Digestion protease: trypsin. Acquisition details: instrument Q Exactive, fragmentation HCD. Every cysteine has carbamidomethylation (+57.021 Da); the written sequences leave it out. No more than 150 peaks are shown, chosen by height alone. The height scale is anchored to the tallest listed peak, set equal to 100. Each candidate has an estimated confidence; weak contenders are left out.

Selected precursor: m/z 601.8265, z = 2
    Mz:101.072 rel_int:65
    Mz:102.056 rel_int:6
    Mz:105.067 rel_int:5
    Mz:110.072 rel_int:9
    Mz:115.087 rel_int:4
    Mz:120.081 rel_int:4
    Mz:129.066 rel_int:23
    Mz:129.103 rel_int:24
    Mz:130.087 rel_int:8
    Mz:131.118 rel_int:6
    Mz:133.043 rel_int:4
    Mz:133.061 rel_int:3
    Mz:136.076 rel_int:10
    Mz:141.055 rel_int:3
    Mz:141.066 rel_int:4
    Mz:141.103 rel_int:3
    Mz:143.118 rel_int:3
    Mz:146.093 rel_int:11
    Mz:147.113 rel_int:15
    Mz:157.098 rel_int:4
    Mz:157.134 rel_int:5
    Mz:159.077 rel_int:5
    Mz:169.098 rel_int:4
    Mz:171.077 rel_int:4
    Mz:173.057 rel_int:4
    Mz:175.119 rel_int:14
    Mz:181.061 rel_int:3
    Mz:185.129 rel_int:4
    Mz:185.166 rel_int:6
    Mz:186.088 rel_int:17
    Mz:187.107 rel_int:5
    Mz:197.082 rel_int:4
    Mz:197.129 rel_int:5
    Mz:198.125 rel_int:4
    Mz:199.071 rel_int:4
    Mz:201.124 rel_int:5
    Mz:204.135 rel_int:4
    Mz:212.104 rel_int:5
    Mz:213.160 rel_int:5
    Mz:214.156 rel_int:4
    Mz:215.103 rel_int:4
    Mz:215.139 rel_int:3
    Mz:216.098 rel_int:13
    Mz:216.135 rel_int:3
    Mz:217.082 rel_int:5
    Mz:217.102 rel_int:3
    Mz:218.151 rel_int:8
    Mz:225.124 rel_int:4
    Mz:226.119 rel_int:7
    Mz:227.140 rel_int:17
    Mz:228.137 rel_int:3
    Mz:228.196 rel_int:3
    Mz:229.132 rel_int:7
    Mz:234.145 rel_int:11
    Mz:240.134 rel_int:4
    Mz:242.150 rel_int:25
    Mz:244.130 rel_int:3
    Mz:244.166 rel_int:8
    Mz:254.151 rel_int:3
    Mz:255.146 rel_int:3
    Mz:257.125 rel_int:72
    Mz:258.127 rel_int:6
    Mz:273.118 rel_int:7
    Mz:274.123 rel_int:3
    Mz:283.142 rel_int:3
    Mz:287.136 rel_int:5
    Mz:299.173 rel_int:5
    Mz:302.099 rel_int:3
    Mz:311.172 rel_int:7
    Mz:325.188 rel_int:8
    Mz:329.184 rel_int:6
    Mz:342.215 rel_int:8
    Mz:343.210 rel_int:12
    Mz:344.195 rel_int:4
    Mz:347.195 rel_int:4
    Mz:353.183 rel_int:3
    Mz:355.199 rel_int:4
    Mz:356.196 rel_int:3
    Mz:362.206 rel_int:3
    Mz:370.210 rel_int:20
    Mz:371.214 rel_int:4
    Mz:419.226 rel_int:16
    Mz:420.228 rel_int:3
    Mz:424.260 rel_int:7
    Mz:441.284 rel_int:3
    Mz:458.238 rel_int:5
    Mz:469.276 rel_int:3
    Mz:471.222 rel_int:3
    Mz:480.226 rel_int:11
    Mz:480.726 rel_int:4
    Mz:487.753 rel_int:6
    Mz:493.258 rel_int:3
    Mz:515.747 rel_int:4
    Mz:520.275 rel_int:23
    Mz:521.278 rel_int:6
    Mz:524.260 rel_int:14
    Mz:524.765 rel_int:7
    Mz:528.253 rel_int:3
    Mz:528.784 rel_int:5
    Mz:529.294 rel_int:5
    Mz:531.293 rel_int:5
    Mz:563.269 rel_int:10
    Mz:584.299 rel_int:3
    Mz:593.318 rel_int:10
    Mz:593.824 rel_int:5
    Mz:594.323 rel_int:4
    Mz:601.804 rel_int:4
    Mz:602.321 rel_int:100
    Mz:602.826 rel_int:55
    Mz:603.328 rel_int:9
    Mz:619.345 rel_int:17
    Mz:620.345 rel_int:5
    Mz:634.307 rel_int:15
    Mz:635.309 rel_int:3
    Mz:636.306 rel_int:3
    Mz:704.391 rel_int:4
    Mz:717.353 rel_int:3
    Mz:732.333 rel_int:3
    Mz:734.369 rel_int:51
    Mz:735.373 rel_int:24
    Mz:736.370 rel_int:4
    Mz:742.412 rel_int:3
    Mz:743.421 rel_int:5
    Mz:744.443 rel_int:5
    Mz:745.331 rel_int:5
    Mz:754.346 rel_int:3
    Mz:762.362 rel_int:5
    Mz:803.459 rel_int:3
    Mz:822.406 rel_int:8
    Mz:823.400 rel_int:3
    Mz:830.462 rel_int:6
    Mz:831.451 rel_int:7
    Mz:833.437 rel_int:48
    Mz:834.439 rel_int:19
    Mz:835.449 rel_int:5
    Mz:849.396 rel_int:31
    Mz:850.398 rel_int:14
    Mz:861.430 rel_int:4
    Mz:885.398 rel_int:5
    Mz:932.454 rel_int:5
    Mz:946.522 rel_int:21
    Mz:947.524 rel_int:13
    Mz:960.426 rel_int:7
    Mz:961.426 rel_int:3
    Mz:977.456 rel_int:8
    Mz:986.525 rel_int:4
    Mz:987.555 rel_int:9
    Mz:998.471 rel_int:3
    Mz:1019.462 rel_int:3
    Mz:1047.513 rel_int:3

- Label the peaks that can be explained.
  101.072 is a2, 129.066 is b2, 129.103 is y1-H2O, 130.087 is y1-NH3, 141.066 is TG-H2O internal, 147.113 is y1, 159.077 is TG internal, 185.166 is LV-CO internal, 186.088 is GQ internal, 187.107 is VD-CO internal, 201.124 is VT internal, 213.160 is LV internal, 214.156 is QL-CO internal, 215.103 is VD internal, 216.098 is QS internal, 216.135 is y2-H2O, 217.102 is QS internal M+1, 229.132 is a3, 234.145 is y2, 242.150 is QL internal, 257.125 is b3, 258.127 is b3 M+1, 273.118 is GQS internal, 287.136 is TGQ internal, 299.173 is GQL internal, 342.215 is a4, 344.195 is y3-H2O, 353.183 is b4-NH3, 362.206 is y3, 370.210 is b4, 371.214 is b4 M+1, 419.226 is y4, 420.228 is y4 M+1, 441.284 is a5, 469.276 is b5, 520.275 is y5, 521.278 is y5 M+1, 528.784 is y10-H2O++, 619.345 is y6, 620.345 is y6 M+1, 734.369 is y7, 735.373 is y7 M+1, 736.370 is y7 M+2, 833.437 is y8, 834.439 is y8 M+1, 835.449 is y8 M+2, 946.522 is y9, 947.524 is y9 M+1

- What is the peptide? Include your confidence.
  AGQLVDVTGQSK
How sure: 0.99

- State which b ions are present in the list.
  b2, b3, b4 and b5.

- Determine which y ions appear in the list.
  y1, y2, y3, y4, y5, y6, y7, y8 and y9.

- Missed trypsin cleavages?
  No site was missed.

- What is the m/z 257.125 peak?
  That peak, m/z 257.125, is b3: the first 3 residues (AGQ), charge 1+.